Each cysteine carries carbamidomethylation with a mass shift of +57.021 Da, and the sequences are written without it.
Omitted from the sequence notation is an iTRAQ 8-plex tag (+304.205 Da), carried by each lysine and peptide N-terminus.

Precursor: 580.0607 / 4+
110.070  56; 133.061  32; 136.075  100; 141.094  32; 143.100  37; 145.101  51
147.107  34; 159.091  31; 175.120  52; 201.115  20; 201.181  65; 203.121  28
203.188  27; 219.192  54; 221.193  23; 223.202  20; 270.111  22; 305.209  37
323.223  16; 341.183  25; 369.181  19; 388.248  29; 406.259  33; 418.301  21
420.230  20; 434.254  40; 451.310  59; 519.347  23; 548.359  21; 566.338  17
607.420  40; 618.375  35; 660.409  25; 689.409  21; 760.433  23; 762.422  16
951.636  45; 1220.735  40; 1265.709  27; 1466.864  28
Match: EIAAAYEVLSDEDKR - strong
PTMs: only the fixed ones | Chemical formula: C87[13C]14H165N25[15N]2O34 | Calculated monoisotopic mass: 2316.2423 Da | Precursor mass error: -12.3 ppm | Share of listed intensity explained: 28% | Bond coverage: 6 of 14 | Protein match: J domain-containing protein (Ahy_B06g082310, A0A444YN63) | Precursor neutral mass: 2316.214 Da | Stretches of unproven order: I2-A3, A5-E7, V8-D13
Interpreted peaks: y1 175.120 | y2 607.420 | y8 1265.709 | b1 434.254 | b3 618.375 | b4 689.409 | a1 406.259 | a2 519.347 | imm. Y 136.075

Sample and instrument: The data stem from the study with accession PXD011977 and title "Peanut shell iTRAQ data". Taxon: Arachis hypogaea. Sample conditions: run type: fraction series; material: shell; extract: high-pH reversed-phase peptide fraction; itraq channels: mixed treatment conditions. Proteins were subjected to digestion with trypsin. Data acquired on TripleTOF 5600.